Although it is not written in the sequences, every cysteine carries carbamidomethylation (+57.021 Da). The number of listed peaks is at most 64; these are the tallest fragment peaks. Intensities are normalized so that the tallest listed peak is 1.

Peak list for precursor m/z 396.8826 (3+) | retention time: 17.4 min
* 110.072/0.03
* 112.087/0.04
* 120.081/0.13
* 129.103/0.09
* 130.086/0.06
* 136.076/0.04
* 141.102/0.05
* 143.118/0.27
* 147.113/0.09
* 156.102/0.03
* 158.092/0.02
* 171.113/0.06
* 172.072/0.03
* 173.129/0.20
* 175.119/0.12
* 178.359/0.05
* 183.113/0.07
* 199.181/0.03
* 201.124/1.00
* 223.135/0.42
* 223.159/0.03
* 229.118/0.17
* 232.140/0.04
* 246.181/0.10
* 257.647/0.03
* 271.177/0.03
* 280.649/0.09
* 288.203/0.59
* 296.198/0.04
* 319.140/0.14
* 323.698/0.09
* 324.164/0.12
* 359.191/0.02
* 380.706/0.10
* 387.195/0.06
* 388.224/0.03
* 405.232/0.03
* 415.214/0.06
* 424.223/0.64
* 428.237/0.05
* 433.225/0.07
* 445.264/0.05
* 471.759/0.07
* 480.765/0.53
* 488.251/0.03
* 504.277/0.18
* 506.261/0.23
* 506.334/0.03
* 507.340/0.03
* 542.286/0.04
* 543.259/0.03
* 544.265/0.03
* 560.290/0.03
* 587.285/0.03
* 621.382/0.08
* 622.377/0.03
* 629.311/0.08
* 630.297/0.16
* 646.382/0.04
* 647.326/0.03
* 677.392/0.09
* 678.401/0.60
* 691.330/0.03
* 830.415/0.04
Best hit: DLLSISDGRGR
Match confidence: very high, 99%
Runners-up: -
Modified residues: none; Chemical formula: C48H85N17O18; Theoretical neutral mass: 1187.6258 Da; Precursor error: +0.1 ppm; Explained intensity: 50%; Bonds covered: 8 of 10; From protein: Myeloid leukemia factor 1 (MLF1, P58340); Neutral mass: 1187.626 Da; Order taken from the database: D1-L2, G8-R9
Peak annotations:
mz,ion
201.124,a2
424.223,y8^2+
480.765,y9^2+
223.135,y4^2+
229.118,b2
630.297,y6-NH3
324.164,y6^2+
175.119,y1
380.706,y7^2+
280.649,y5^2+
629.311,y6-H2O
471.759,y9-H2O^2+
415.214,y8-H2O^2+
428.237,y4-NH3
445.264,y4
830.415,y8-NH3
232.140,y2
112.087,imm(R-NH3)
647.326,y6
560.290,y5
543.259,y5-NH3
158.092,y1-NH3

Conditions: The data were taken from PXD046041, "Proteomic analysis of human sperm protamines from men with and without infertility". Sample origin: Homo sapiens. Proteins were subjected to digestion with trypsin. Spectra from Orbitrap Fusion Lumos.